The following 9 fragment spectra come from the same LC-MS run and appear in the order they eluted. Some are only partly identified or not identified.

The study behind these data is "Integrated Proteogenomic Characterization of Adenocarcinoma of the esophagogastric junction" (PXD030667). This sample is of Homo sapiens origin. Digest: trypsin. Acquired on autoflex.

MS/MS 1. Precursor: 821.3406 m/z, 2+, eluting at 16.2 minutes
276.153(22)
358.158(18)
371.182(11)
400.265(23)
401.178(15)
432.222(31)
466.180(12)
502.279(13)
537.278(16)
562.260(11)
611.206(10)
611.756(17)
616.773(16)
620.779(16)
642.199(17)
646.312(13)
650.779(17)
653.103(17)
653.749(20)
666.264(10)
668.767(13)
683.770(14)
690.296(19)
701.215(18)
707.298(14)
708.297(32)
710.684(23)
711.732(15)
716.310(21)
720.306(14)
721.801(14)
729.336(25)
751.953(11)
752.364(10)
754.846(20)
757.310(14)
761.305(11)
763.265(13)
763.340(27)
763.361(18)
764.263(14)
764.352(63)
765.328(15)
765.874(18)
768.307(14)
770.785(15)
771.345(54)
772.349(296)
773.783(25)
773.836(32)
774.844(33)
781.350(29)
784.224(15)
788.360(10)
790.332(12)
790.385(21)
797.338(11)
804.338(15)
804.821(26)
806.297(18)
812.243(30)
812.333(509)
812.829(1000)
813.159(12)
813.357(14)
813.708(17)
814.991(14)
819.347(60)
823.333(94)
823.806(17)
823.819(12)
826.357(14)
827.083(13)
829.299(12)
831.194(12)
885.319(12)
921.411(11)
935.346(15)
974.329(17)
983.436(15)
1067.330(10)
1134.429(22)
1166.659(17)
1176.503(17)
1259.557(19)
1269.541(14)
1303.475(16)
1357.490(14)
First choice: QRT(ph)LEDEEEQER, 99%
Peak annotations: 812.829 (precursor-NH3++), 812.333 (precursor-H2O++), 772.349 (precursor-H3PO4++), 823.333 (b(6)), 819.347 (y(6)), 708.297 (b(5)), 432.222 (y(3)), 690.296 (y(5)), 1259.557 (y(10)-H3PO4), 358.158 (internal-LED), 806.297 (b(6)-NH3), 1176.503 (y(9)), 620.779 (b(10)-H3PO4++), 983.436 (b(8)-H3PO4), 935.346 (b(7)-NH3), 401.178 (y(6)-H2O++), 757.310 (y(11)++), 1357.490 (y(10)), 466.180 (b(3))

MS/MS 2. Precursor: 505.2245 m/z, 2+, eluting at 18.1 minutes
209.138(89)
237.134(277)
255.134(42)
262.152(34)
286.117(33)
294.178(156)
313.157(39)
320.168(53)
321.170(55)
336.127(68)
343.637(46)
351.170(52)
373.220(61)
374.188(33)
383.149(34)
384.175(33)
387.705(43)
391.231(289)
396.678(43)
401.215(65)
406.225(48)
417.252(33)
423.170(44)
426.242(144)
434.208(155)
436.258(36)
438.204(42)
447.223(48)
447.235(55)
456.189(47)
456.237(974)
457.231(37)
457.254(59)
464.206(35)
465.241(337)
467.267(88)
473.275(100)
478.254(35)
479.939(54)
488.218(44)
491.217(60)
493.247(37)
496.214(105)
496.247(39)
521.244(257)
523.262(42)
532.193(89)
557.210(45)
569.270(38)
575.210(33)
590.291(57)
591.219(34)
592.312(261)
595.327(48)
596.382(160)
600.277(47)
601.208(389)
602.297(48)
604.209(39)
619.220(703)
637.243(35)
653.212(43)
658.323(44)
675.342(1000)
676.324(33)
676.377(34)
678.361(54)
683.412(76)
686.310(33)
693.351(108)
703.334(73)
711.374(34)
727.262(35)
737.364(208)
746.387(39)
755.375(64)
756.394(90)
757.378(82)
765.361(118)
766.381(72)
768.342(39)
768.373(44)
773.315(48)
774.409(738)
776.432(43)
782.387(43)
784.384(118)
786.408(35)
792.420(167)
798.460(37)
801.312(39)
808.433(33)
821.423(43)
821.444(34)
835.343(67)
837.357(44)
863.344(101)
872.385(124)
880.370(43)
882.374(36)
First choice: HVT(ph)NSPFK, 98%
Peak annotations: 675.342 (y(6)-H3PO4), 456.237 (precursor-H3PO4++), 774.409 (y(7)-H3PO4), 619.220 (b(5)), 601.208 (b(5)-H2O), 391.231 (y(3)), 237.134 (b(2)), 592.312 (y(5)), 521.244 (b(5)-H3PO4), 294.178 (y(2)), 434.208 (b(4)-H3PO4), 872.385 (y(7)), 765.361 (b(7)-H3PO4), 496.214 (precursor-H2O++), 863.344 (b(7)), 209.138 (a(2)), 532.193 (b(4)), 835.343 (a(7)), 373.220 (y(3)-H2O), 320.168 (b(3)-H3PO4), 773.315 (y(6)), 423.170 (b(7)-H2O++), 387.705 (y(7)-H3PO4++), 478.254 (y(4))

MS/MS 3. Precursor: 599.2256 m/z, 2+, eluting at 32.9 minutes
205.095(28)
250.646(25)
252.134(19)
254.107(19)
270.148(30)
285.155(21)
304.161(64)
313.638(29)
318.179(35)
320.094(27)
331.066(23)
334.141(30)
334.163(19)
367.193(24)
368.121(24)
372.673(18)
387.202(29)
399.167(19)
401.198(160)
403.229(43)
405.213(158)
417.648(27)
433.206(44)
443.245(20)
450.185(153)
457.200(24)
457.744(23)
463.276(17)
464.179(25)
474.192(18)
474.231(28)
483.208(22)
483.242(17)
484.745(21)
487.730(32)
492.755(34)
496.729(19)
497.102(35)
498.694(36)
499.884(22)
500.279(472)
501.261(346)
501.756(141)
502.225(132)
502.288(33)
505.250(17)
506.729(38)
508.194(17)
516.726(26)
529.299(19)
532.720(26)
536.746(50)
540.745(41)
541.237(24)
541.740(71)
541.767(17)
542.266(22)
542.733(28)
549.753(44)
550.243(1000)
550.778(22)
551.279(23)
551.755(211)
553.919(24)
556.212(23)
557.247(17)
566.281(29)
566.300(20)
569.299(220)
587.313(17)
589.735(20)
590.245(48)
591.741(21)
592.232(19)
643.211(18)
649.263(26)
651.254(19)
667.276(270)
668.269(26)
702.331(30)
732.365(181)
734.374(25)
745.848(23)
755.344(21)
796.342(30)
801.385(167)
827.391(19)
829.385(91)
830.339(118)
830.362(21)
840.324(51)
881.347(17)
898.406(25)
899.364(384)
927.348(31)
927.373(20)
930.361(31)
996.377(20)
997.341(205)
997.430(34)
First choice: SLS(ph)YS(ph)PVER, 99%
Peak annotations: 550.243 (precursor-H3PO4++), 500.279 (y(4)), 899.364 (y(7)-H3PO4), 667.276 (y(5)), 569.299 (y(5)-H3PO4), 997.341 (y(7)), 732.365 (y(6)-H3PO4), 450.185 (y(7)-H3PO4++), 830.339 (y(6)), 304.161 (y(2)), 433.206 (b(4)-H3PO4), 403.229 (y(3)), 506.729 (y(8)-H3PO4++), 270.148 (b(3)-H3PO4), 334.141 (y(5)++), 796.342 (b(7)-H3PO4), 649.263 (y(5)-H2O), 250.646 (y(4)++), 368.121 (b(3)), 331.066 (internal-S(ph)Y), 285.155 (y(5)-H3PO4++)

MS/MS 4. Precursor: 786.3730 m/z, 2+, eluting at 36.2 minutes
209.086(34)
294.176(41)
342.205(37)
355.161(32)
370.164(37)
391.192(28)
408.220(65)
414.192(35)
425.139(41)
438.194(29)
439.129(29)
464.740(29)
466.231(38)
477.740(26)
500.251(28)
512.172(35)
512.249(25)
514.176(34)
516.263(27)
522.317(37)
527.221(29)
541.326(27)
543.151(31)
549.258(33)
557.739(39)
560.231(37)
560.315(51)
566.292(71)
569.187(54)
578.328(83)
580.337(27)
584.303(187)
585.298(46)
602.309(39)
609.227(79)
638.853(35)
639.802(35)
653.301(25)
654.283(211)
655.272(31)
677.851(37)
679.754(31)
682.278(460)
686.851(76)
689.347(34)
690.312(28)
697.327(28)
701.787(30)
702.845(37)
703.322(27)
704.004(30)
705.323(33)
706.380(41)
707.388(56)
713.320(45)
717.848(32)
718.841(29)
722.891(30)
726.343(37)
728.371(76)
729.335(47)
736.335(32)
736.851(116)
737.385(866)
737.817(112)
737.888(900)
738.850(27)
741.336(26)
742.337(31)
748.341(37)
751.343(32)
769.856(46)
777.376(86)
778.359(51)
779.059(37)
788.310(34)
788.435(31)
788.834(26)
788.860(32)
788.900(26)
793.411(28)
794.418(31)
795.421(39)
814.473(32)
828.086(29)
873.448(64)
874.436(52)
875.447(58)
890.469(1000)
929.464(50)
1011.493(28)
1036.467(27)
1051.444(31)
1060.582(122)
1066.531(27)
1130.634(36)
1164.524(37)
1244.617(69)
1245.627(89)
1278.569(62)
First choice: T(ph)KDSGLPSQGLNFK, 60%; alternatively TKDS(ph)GLPSQGLNFK, 35%
Positional isomers that this scan does not fully resolve.
Peak annotations under the best match: 890.469 (y(8)), 737.888 (precursor-H3PO4++ iso1), 737.385 (precursor-H3PO4++), 682.278 (b(6)), 654.283 (a(6)), 584.303 (b(6)-H3PO4), 1060.582 (y(10)), 1245.627 (y(12)-NH3), 777.376 (precursor-H2O++), 578.328 (y(5)), 686.851 (y(13)-H2O++), 1244.617 (y(12)-H2O), 408.220 (y(3)), 873.448 (y(8)-NH3), 1278.569 (b(12)), 569.187 (b(5)), 713.320 (b(13)++), 425.139 (b(3)), 706.380 (y(6)), 294.176 (y(2)), 1164.524 (b(11)), 639.802 (b(12)++), 512.172 (b(4)), 414.192 (b(4)-H3PO4), 689.347 (y(6)-NH3), 1051.444 (b(10)), 793.411 (y(7)), 391.192 (y(3)-NH3), 1066.531 (b(11)-H3PO4)

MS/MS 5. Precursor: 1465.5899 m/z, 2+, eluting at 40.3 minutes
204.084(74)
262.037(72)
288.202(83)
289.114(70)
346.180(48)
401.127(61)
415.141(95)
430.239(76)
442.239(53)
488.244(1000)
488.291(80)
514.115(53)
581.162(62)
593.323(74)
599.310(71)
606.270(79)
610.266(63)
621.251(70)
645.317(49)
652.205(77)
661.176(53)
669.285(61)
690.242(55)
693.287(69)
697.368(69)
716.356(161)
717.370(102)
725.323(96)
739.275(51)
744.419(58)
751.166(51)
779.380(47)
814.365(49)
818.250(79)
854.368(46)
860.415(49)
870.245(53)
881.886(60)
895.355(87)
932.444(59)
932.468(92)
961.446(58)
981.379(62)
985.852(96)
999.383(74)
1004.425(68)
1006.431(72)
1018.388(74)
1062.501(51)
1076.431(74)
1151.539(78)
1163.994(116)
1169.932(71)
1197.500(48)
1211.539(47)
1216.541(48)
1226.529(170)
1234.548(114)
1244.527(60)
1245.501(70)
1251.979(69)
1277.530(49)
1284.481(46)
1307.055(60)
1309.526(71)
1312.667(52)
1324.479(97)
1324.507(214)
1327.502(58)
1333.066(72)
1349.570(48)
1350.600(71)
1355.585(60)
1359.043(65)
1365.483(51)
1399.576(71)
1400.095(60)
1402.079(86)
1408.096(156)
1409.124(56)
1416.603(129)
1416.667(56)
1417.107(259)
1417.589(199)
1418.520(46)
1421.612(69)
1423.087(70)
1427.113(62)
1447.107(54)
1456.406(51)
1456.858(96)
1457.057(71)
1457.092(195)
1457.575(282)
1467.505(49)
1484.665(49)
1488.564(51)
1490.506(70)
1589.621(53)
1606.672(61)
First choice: QSC(cam)LRPFTEDDAADPNDS(ph)DIDPESR, 90%
Peak annotations: 488.244 (y(4)), 1417.107 (precursor-H3PO4++ iso1), 1324.507 (y(11)), 1457.092 (precursor-NH3++), 1226.529 (y(11)-H3PO4), 716.356 (y(6)), 1416.603 (precursor-H3PO4++), 1234.548 (b(10)), 1606.672 (b(14)), 645.317 (b(5)), 814.365 (y(7)-NH3), 1216.541 (b(10)-H2O), 1349.570 (b(11))

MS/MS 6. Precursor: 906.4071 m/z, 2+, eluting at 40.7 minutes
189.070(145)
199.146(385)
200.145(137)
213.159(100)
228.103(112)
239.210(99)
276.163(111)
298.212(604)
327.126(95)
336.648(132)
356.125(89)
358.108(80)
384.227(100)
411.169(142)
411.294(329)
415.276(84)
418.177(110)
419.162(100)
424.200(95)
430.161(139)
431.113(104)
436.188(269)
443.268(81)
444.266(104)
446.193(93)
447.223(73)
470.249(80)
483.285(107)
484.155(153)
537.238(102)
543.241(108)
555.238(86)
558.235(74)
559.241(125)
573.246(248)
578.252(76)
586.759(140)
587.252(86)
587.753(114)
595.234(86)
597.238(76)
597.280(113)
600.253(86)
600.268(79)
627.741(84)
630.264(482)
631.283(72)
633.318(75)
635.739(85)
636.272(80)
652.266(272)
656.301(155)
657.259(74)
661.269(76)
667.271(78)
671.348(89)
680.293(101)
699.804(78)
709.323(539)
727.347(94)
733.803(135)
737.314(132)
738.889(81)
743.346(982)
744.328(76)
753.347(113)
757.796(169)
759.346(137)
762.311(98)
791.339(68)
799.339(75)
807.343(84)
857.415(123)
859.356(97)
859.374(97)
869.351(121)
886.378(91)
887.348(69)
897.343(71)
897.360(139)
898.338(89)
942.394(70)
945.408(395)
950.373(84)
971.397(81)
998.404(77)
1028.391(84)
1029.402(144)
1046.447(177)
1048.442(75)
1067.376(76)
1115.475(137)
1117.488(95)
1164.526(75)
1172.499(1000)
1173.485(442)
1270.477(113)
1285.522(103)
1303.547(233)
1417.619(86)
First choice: VVVLMGS(ph)TSDLGHC(cam)EK, 95%
Peak annotations: 1172.499 (y(11)-H3PO4), 743.346 (y(6)), 298.212 (b(3)), 630.264 (y(5)), 945.408 (y(8)), 199.146 (b(2)), 411.294 (b(4)), 652.266 (y(12)-H3PO4++), 436.188 (y(3)), 573.246 (y(4)), 1303.547 (y(12)-H3PO4), 1046.447 (y(9)), 757.796 (y(13)++), 189.070 (internal-MG), 586.759 (y(11)-H3PO4++), 1115.475 (y(10)-H3PO4), 857.415 (precursor-H3PO4++), 1270.477 (y(11)), 418.177 (y(3)-H2O), 213.159 (internal-VL), 419.162 (y(3)-NH3), 555.238 (y(4)-H2O), 635.739 (y(11)++), 807.343 (y(14)++), 443.268 (internal-VVLM), 1164.526 (b(11)-H2O), 558.235 (y(10)-H3PO4++)

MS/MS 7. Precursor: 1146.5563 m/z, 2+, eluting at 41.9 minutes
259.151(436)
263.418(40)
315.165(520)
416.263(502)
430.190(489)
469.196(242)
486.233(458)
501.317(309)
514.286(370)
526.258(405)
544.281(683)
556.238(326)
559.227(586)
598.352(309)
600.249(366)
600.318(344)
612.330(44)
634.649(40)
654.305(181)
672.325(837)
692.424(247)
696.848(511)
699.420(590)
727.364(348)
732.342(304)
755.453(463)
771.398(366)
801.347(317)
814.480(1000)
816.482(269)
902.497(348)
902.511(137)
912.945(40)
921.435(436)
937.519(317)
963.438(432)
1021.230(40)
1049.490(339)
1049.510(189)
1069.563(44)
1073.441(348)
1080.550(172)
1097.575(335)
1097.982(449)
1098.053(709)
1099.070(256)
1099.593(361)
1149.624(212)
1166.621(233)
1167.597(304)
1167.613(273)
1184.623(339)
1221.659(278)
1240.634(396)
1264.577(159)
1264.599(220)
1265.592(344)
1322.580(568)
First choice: VSQDLEVEKPDAS(ph)PTSLQLR, 90%
Peak annotations: 814.480 (y(7)), 672.325 (b(6)), 699.420 (y(6)-H2O), 315.165 (b(3)), 696.848 (y(12)++), 416.263 (y(3)), 430.190 (b(4)), 526.258 (b(5)-NH3), 771.398 (b(7)), 1097.575 (precursor-H3PO4++), 1166.621 (y(11)-H3PO4), 1264.599 (y(11)), 654.305 (b(6)-H2O), 1069.563 (y(10)-H3PO4)

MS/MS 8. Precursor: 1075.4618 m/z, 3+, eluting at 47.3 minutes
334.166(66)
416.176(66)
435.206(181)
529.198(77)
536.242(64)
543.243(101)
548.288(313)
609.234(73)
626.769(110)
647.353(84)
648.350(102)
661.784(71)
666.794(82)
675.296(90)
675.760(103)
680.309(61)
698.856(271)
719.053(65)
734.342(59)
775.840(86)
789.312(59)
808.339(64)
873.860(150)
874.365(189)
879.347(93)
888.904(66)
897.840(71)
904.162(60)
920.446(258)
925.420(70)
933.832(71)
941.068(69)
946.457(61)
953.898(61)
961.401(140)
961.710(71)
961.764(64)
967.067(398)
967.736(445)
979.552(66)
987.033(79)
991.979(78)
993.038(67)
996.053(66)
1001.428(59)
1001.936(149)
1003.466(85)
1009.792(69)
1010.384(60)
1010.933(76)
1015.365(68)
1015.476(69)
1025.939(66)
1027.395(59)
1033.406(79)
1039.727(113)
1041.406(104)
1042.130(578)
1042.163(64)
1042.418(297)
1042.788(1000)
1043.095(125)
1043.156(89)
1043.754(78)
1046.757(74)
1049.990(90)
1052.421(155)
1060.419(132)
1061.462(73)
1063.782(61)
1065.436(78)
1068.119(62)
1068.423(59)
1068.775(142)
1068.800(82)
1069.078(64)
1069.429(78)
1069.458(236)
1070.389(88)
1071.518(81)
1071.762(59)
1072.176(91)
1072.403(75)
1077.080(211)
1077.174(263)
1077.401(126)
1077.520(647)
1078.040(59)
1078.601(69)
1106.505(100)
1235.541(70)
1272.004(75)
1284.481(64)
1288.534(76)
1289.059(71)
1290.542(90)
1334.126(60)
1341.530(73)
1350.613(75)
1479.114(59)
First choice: (pyro)-QLT(ph)PPEGSSKSEQDQAENEGEDSAVLMER, 35%; alternatively (pyro)-QLTPPEGS(ph)SKSEQDQAENEGEDSAVLMER, 20%; alternatively (pyro)-QLTPPEGSS(ph)KSEQDQAENEGEDSAVLMER, 20%; alternatively (pyro)-QLTPPEGSSKS(ph)EQDQAENEGEDSAVLMER, 10%
Positional isomers that this scan does not fully resolve.
Peak annotations under the best match: 1042.788 (precursor-H3PO4+++), 1077.520 (b(11)-H3PO4), 548.288 (y(4)), 920.446 (y(8)), 1069.458 (precursor-H2O+++), 874.365 (b(16)++ iso1), 435.206 (y(3)), 873.860 (b(16)++), 1060.419 (y(19)-NH3++), 1106.505 (y(10)), 675.296 (y(12)++), 647.353 (y(5)), 666.794 (y(12)-NH3++), 1010.933 (b(19)-H3PO4++), 1235.541 (y(11))

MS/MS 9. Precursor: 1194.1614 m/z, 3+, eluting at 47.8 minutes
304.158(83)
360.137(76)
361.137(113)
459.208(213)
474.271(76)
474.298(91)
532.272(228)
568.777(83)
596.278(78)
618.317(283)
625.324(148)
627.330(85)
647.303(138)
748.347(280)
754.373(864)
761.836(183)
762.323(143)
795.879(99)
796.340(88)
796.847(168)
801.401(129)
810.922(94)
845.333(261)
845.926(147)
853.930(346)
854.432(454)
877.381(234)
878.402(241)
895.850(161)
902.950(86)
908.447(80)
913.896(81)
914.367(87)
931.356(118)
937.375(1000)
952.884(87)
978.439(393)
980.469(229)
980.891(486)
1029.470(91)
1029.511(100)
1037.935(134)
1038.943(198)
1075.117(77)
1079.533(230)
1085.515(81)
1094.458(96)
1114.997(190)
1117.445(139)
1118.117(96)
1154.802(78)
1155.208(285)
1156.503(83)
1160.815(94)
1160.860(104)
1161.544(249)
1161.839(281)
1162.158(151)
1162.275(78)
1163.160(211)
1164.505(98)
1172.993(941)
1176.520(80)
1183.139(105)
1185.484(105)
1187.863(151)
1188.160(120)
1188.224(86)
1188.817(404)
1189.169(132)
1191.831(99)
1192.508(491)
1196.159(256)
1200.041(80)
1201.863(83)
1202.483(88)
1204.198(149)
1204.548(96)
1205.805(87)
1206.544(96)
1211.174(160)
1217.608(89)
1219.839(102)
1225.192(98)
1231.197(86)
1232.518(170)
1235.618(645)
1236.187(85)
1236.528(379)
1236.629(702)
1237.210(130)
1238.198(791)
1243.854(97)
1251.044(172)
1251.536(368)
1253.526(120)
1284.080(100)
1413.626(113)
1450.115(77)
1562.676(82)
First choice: TEEVQDDNWGETTTAITGTSEHS(ph)IS(ph)QEDIAR, 45%; alternatively TEEVQDDNWGETTTAITGTS(ph)EHSIS(ph)QEDIAR, 15%; alternatively TEEVQDDNWGETTTAITGTS(ph)EHS(ph)ISQEDIAR, 15%
Positional isomers that this scan does not fully resolve.
Peak annotations under the best match: 1236.528 (b(23)-H3PO4++), 845.333 (y(14)++), 459.208 (b(4)), 1232.518 (y(22)++), 796.847 (y(14)-H3PO4++ iso1), 895.850 (y(15)++), 1117.445 (b(9)), 1188.160 (precursor-H2O+++), 931.356 (b(8)), 796.340 (y(14)-H3PO4++), 360.137 (b(3)), 474.271 (y(4))